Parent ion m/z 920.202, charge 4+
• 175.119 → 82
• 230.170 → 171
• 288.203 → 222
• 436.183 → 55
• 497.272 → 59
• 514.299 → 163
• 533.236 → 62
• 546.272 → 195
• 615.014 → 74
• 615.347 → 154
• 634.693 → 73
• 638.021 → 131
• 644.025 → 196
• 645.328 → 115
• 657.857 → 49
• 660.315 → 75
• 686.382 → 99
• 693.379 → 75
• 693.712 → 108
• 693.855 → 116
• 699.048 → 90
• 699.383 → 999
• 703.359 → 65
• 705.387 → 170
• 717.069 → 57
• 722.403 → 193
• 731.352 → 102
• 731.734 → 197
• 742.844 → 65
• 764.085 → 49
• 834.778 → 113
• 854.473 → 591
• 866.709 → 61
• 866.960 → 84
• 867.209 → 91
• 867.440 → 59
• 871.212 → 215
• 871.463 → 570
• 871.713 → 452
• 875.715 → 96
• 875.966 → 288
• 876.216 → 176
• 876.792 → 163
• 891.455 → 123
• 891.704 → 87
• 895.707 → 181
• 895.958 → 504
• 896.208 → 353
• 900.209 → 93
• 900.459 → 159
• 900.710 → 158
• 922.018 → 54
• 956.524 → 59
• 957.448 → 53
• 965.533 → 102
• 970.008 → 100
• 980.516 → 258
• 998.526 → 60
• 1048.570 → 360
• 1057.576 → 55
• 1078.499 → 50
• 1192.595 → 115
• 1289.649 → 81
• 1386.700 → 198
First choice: (tmt)-NSDNAPEK(tmt)GNK(tmt)SPS(ph)PPPDGS(ph)PAATPEIR - 0.85; alternatively (tmt)-NSDNAPEK(tmt)GNK(tmt)S(ph)PSPPPDGS(ph)PAATPEIR - 0.10
Mods: a TMT 6/10/11-plex tag on the N-terminus, a TMT 6/10/11-plex tag on K8, a TMT 6/10/11-plex tag on K11, phosphorylation on S14 and phosphorylation on S20
Cleavages seen: 15 of 27
Protein match: Bridging integrator 1 (Bin1, A0AAQ4VMS1)
Location: 269-296
Taxon: Mus musculus
Measured neutral mass: 3676.779 Da
Explained peaks, taking the likeliest candidate:
ion	m/z
y1	175.119
cleaved tag	230.170
y2	288.203
y4-NH3	497.272
y4	514.299
b3	546.272
b11(3+)	615.014
y5	615.347
b12(3+)	644.025
y13-H3PO4(2+)	645.328
b8(2+)	657.857
b4	660.315
y6	686.382
y14-H3PO4(2+)	693.855
a5	703.359
b5	731.352
y14(2+)	742.844
y8	854.473
b18(3+)	867.440
parent-H3PO4(4+)	895.707
parent-H3PO4(4+)+i	895.958
parent-H3PO4(4+)+2i	896.208
b11(2+)	922.018
b12-H2O(2+)	956.524
b7	957.448
b12(2+)	965.533
y10-H3PO4	980.516
b14-H3PO4(2+)	1048.570
y10	1078.499
y12-H3PO4	1192.595
y13-H3PO4	1289.649
y14-H3PO4	1386.700

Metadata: Organism of origin: Mus musculus. Experimental condition: strain: C57BL/6J; material: quadriceps muscle; extract: TiO2 phosphopeptide enrichment (acetyl-lysine flow-through); sex: male; mixed groups: young, aged, aged + Corylin, pooled reference. Digestion enzyme: trypsin. Instrument: Orbitrap Fusion Lumos.